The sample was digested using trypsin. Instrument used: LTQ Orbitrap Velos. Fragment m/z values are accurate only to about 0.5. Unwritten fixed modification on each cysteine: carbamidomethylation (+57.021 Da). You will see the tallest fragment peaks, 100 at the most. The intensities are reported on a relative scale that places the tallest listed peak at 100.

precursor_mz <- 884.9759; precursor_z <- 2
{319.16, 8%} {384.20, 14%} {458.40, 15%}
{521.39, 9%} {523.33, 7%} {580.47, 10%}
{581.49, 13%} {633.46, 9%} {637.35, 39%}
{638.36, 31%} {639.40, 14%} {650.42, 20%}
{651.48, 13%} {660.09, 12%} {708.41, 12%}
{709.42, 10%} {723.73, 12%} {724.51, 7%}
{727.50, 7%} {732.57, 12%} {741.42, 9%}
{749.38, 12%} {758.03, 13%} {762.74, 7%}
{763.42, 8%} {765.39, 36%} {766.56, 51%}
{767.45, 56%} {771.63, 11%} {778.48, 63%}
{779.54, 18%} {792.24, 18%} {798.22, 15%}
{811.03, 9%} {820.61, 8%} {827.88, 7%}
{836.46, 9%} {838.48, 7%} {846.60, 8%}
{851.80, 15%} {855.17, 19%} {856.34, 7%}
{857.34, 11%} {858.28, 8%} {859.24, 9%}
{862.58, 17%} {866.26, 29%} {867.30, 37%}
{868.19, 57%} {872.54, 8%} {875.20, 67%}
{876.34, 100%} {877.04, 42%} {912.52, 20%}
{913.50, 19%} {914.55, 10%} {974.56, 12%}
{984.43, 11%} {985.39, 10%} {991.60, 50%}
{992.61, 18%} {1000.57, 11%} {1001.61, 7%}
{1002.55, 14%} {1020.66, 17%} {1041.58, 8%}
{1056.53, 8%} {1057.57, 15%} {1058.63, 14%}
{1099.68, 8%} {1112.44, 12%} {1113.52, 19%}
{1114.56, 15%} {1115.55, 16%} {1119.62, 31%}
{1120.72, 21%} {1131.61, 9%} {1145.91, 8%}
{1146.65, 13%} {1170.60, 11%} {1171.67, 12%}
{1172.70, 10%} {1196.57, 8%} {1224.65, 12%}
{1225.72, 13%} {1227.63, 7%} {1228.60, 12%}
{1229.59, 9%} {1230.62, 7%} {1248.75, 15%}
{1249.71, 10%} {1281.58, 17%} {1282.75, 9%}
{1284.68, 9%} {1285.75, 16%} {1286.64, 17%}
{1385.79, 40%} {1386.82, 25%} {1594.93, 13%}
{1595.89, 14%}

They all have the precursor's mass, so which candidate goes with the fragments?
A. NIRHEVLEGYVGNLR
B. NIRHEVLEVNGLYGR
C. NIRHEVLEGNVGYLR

Answer: C, NIRHEVLEGNVGYLR. Totals of matched b and y ions: 16 for A, 15 for B and 18 for C.

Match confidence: 99%
Fragment assignments: 384.20 b3, 521.39 b4, 633.46 b5-17, 650.42 b5, 660.09 b12(2+), 749.38 b6, 771.63 y13(2+), 778.48 y7, 779.54 y7+i, 827.88 y14(2+), 862.58 b7, 876.34 precursor-18(2+), 974.56 b8-17, 991.60 b8, 992.61 b8+i, 1002.55 y9-18, 1020.66 y9, 1119.62 y10, 1120.72 y10+i, 1248.75 y11, 1249.71 y11+i, 1385.79 y12, 1386.82 y12+i, 1594.93 b14, 1595.89 b14+i